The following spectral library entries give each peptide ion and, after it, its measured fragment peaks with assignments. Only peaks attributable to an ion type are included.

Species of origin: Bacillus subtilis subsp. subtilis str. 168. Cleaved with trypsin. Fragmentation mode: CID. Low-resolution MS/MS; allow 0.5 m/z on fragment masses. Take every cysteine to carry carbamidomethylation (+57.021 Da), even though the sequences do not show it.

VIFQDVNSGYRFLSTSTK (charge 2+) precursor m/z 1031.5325
436.35 6 y4
523.30 20 y5
603.44 6 b5
730.65 28 y13++
783.54 10 y7
788.24 7 y14++
851.94 14 y15++
925.77 100 y16++
939.72 15 y8
1102.70 8 y9
1159.72 14 y10
1160.78 9 y10 iso1
1246.74 19 y11
1247.78 12 y11 iso1
1279.70 16 b11
1280.76 7 b11 iso1
1343.76 11 y12-NH3
1360.80 40 y12
1361.79 20 y12 iso1
1426.89 7 b12
1459.89 31 y13
1460.98 19 y13 iso1
1539.92 36 b13
1540.98 22 b13 iso1
1557.00 7 y14-H2O
1557.96 10 y14-NH3
1574.98 14 y14
1575.90 8 y14 iso1
1627.00 8 b14
1628.00 8 b14 iso1
1815.12 9 b16
1816.11 8 b16 iso1
P(correct): 99%